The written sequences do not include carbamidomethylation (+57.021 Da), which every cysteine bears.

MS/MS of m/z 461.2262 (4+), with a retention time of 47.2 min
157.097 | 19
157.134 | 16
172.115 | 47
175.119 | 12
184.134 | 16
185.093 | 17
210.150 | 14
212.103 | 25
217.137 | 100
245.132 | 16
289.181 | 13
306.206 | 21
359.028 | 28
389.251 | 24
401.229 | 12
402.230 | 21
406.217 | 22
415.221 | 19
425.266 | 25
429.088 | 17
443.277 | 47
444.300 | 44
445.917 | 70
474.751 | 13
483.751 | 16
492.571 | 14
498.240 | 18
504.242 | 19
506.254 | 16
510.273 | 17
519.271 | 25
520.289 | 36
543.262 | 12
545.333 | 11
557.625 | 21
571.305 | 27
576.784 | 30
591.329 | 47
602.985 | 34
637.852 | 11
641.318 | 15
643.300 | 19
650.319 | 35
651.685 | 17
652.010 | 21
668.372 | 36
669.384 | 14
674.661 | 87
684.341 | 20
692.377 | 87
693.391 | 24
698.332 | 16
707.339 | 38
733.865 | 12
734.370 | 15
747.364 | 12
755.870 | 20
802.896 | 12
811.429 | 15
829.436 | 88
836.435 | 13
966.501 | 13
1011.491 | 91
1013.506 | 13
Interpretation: MLSPNFDAHHTAMLTR
Match confidence: almost certain, 99%
PTMs: none | Elemental formula: C79H124N24O23S2 | Matched intensity: 45% | Neutral mass: 1840.876 Da
Annotated peaks: internal SP-CO 157.097 | y1 175.119 | internal SP 185.093 | internal PN 212.103 | a2 217.137 | b2 245.132 | y3 389.251 | y7-H2O^2 406.217 | y7^2 415.221 | y8-H2O^2 474.751 | y8^2 483.751 | y13^3 504.242 | y9^2 519.271 | y4 520.289 | b5 543.262 | y10^2 576.784 | y5 591.329 | y11-H2O^2 641.318 | y11^2 650.319 | y6 692.377 | y12-H2O^2 698.332 | y12^2 707.339 | y13^2 755.870 | y7-H2O 811.429 | y7 829.436 | y8 966.501

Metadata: The sample derives from Homo sapiens. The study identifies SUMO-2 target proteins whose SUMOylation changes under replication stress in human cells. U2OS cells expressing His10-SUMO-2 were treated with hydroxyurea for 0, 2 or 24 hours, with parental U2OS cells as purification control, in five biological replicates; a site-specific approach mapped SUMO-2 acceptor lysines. Sample conditions: strain: U2OS; extract: His10-SUMO-2 conjugate purification (denaturing). Digestion enzyme: trypsin. Spectra were acquired by HCD fragmentation.